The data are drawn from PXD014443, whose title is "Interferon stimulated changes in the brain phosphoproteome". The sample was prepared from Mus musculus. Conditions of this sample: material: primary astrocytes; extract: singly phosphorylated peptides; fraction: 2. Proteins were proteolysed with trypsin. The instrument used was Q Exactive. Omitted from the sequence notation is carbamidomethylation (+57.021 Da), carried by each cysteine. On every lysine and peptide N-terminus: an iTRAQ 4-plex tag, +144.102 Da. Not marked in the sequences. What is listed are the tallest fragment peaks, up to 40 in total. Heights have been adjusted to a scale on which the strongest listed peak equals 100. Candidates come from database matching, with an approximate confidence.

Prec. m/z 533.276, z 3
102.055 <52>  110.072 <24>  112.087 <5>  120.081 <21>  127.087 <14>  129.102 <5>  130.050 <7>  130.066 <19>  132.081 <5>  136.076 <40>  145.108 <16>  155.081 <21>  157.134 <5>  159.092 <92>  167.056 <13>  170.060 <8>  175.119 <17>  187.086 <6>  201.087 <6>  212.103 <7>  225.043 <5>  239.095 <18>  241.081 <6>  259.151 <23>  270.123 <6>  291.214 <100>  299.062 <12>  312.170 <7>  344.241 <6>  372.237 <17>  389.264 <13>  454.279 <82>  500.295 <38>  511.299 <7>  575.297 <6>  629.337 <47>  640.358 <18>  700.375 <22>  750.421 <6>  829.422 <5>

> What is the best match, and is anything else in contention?
NLQEAEEWYK - high, 99%

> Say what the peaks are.
291.214 y1, 159.092 Imm-W, 454.279 y2, 102.055 Imm-E, 629.337 b4, 136.076 Imm-Y, 500.295 b3, 259.151 b1, 700.375 b5, 640.358 y3, 372.237 b2, 145.108 tag ion, 312.170 y3-NH3^2, 344.241 a2, 201.087 int. EA, 829.422 b6

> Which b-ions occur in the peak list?
b1, b2, b3, b4, b5 and b6.

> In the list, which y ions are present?
y1, y2 and y3.

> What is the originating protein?
Vimentin (Vim, P20152), residues 283 to 292; number of other genes with the same peptide: 1.

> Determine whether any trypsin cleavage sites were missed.
Zero.